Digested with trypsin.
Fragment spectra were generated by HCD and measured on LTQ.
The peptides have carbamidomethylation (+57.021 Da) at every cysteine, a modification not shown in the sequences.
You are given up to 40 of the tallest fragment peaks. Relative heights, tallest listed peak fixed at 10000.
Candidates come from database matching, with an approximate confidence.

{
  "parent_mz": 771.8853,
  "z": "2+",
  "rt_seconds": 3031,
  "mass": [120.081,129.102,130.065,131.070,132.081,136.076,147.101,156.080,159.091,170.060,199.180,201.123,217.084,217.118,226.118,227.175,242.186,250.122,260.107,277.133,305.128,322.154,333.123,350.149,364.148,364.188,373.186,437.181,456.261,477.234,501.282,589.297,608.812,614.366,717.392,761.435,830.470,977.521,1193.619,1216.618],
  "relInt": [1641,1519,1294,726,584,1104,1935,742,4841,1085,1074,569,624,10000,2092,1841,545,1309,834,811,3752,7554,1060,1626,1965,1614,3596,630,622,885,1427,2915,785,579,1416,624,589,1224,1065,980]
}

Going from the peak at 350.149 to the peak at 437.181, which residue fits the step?
Delta = 87.032; match: serine (S) (residue mass 87.032).

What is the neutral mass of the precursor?
Result 1541.756 Da; calc: (m/z − 1.00728) × 2.

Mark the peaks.
- 217.118: y2 +PT
- 364.188: y3 +F
- 589.297: y5 +PQ
- 717.392: y6 +K
- 830.470: y7 +L
- 1193.619: y10 +SEF
- 350.149: b2 +WY
- 437.181: b3 +S
- 322.154: a2
- 226.118: internal-PQ
- 242.186: internal-LK
- 364.148: internal-SEF
- 373.186: internal-PQF
- 477.234: internal-SEFL
- 501.282: internal-KPQF
- 120.081: Imm-F
- 136.076: Imm-Y
- 159.091: Imm-W

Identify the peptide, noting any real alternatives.
WYSEFLKPQFPT
Certainty: 0.99

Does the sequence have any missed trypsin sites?
Zero.

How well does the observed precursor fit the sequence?
The expected m/z is 771.8850, making the error +0.4 ppm.